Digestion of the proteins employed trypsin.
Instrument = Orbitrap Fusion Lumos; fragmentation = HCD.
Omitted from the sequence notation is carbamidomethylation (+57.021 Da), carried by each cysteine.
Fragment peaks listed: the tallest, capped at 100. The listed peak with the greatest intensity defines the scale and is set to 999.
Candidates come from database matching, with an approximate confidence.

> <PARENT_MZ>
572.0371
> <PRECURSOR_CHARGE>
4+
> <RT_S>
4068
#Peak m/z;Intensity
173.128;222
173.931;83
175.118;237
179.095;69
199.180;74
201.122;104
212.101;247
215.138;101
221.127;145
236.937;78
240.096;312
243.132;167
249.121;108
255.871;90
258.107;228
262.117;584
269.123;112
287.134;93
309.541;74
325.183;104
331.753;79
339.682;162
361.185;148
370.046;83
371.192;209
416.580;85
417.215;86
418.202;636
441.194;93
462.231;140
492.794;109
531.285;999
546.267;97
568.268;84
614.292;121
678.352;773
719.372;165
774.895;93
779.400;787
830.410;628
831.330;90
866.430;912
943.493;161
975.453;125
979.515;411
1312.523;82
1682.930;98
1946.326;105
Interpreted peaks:
internal VT-CO: 173.13
y1: 175.12
internal VT: 201.12
internal IE-CO: 215.14
internal TF-CO: 221.13
internal EQ-H2O: 240.10
internal IE: 243.13
internal TF: 249.12
internal EQ: 258.11
b2: 262.12
y2-NH3: 287.13
y5 2+: 339.68
b3: 361.19
internal IEQ: 371.19
y3: 418.20
b4: 462.23
y4: 531.29
y5: 678.35
y6: 779.40
y7: 866.43
y8: 979.52
Putative peptide: FNVTTSAQSIEQLSTFLNER
Match probability: 0.99
PTMs: none
Monoisotopic mass: 2284.1335 Da
Precursor error: -6.2 ppm
Bond coverage: 10 of 19
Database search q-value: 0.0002
Residues whose order the peaks leave open: F1-N2, T5-Q12, N18-E19